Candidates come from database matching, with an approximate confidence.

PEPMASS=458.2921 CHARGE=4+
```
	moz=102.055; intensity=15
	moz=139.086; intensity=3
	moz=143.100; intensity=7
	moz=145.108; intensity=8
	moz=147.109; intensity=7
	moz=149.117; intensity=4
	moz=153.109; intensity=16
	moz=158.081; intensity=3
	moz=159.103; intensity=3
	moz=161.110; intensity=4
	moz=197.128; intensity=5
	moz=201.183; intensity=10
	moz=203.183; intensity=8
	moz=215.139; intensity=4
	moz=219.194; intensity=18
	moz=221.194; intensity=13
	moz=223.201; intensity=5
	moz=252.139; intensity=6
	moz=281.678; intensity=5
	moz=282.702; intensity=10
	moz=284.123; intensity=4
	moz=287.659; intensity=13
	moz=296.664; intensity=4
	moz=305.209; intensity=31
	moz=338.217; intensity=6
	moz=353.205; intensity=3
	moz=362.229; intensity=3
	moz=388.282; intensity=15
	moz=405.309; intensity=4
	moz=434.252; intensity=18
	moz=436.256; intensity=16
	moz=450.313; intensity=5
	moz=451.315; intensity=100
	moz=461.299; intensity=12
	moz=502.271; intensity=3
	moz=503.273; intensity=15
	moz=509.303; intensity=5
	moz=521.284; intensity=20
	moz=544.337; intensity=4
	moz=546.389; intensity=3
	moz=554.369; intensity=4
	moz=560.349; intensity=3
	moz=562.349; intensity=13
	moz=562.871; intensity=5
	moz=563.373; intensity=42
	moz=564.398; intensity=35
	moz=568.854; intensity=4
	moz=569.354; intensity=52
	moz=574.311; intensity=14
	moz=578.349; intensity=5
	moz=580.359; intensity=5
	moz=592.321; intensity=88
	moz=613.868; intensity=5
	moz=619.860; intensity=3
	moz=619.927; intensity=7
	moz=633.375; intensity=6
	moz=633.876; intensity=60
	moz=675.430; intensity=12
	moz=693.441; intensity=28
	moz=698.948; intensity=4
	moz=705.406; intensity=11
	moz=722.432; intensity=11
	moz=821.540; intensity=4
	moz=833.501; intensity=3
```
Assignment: [iTRAQ8plex]-ESALK[iTRAQ8plex]ELK[iTRAQ8plex]
Certainty: very strong, 99%
Monoisotopic mass: 1829.1390 Da
Intensity explained: 68%
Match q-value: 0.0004
Neutral mass: 1829.139 Da
Stretches of unproven order: none
Explained peaks:
451.315,y1
592.321,b3
633.876,b6++
569.354,b5++
563.373,y4++
564.398,y2
305.209,cleaved tag
693.441,y3
521.284,b2
434.252,b1
503.273,b2-H2O
102.055,immonium E
574.311,b3-H2O
562.349,int K[iTRAQ8plex]E
675.430,y3-H2O
705.406,b4
282.702,y2++
338.217,y3-H2O++
544.337,int K[iTRAQ8plex]E-H2O
554.369,y4-H2O++
698.948,y7++
546.389,y2-H2O
560.349,b5-H2O++

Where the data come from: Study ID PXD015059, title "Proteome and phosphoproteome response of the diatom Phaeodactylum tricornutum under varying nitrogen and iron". organism=Phaeodactylum tricornutum. Recorded for this sample: material: cells. Digestion enzyme: trypsin. Note that the instrument was LTQ Orbitrap Velos.